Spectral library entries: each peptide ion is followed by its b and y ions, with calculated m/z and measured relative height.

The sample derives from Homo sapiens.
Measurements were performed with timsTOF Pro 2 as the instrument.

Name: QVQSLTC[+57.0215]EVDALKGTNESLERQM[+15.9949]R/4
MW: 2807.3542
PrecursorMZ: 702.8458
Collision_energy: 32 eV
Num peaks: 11
228.1343 82 b2
356.1928 35 b3
589.7828 52 y9^2+
668.8173 82 y11^2+
732.8648 92 y12^2+
735.3566 14 y5
789.4069 65 y13^2+
824.9254 100 y14^2+
882.4389 73 y15^2+
1045.4983 66 b9
1064.5153 17 y8

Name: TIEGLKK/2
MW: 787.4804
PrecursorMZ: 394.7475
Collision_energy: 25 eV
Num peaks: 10
215.1390 8 b2
275.2078 17 y2
344.1816 4 b3
388.2918 5 y3
401.2031 8 b4
445.3133 17 y4
514.2872 6 b5
574.3559 100 y5
642.3821 7 b6
687.4399 18 y6

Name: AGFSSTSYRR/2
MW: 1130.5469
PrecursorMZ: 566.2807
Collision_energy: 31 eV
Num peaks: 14
276.1343 72 b3
331.2201 49 y2
363.1663 63 b4
450.1983 38 b5
494.2834 42 y3
551.2460 43 b6
581.3154 65 y4
682.3631 64 y5
769.3951 31 y6
801.3414 32 b8
856.4272 44 y7
957.4424 100 b9
1003.4955 38 y8
1060.5171 40 y9

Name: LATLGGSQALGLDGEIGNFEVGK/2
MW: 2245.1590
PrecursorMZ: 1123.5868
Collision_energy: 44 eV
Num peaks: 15
303.2027 65 y3
399.2602 58 b4
432.2453 40 y4
600.3351 62 b7
728.3937 20 b8
750.3781 62 y7
799.4308 51 b9
863.4622 56 y8
912.5149 100 b10
969.5364 57 b11
1049.5262 53 y10
1082.6205 11 b12
1164.5531 45 y11
1334.6587 11 y13
1518.7799 20 y15

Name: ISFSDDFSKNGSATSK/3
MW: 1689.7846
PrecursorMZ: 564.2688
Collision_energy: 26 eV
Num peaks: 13
348.1918 30 b3
435.2238 43 b4
550.2831 25 y6
571.2778 36 y11^2+
664.3260 25 y7
672.3073 100 y13^2+
729.3308 34 b14^2+
745.8416 69 y14^2+
789.3575 100 y15^2+
792.4210 29 y8
879.4531 15 y9
899.3781 21 b8
1026.5215 15 y10

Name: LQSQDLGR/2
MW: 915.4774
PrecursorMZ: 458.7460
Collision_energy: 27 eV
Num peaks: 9
232.1404 15 y2
242.1499 13 b2
345.2245 23 y3
460.2514 28 y4
572.2675 4 b5
588.3100 21 y5
675.3420 100 y6
685.3515 5 b6
803.4006 39 y7

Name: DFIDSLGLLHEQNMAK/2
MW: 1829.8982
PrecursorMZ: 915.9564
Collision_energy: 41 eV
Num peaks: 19
263.1026 58 b2
376.1867 60 b3
463.2333 51 y4
491.2137 14 b4
578.2457 65 b5
591.2919 62 y5
720.3345 75 y6
748.3512 99 b7
857.3934 26 y7
861.4352 100 b8
970.4775 79 y8
1083.5615 12 y9
1111.5782 32 b10
1140.5830 75 y10
1253.6671 26 y11
1340.6991 29 y12
1368.6794 71 b12
1455.7261 32 y13
1482.7223 82 b13

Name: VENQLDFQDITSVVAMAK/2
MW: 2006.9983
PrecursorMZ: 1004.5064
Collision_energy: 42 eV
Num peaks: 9
420.2275 54 y4
471.2198 55 b4
584.3038 22 b5
705.3964 33 y7
806.4440 24 y8
846.3992 27 b7
974.4578 81 b8
1034.5551 100 y10
1162.6136 46 y11

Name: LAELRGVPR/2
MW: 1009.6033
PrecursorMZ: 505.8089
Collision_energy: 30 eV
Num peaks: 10
272.1717 100 y2
314.1711 66 b3
428.2616 41 y4
583.3562 74 b5
584.3627 20 y5
697.4468 33 y6
739.4461 62 b7
826.4894 37 y7
836.4988 57 b8
897.5265 94 y8

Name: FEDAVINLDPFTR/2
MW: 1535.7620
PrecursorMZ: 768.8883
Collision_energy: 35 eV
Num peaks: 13
392.1452 31 b3
463.1823 47 b4
562.2507 53 b5
635.3148 24 y5
675.3348 35 b6
748.3988 18 y6
862.4418 44 y7
902.4618 62 b8
975.5258 100 y8
1017.4888 18 b9
1074.5942 19 y9
1145.6313 42 y10
1260.6583 36 y11

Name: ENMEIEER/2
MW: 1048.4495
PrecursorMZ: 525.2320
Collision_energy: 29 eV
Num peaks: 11
244.0928 15 b2
304.1616 41 y2
375.1333 18 b3
433.2041 52 y3
504.1759 14 b4
546.2882 81 y4
617.2599 8 b5
675.3308 100 y5
746.3026 17 b6
806.3713 61 y6
920.4142 15 y7

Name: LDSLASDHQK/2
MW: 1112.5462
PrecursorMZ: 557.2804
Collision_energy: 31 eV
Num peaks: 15
229.1183 10 b2
275.1714 16 y2
316.1503 15 b3
412.2303 24 y3
429.2344 12 b4
500.2715 10 b5
527.2573 23 y4
614.2892 53 y5
685.3264 100 y6
702.3304 12 b7
798.4105 23 y7
839.3893 9 b8
885.4424 51 y8
967.4479 13 b9
1000.4694 27 y9

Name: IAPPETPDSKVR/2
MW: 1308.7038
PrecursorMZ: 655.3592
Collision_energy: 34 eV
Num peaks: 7
489.3144 18 y4
609.3243 89 b6
701.3940 100 y6
802.4418 68 y7
931.4843 14 y8
1028.5371 68 y9
1125.5898 86 y10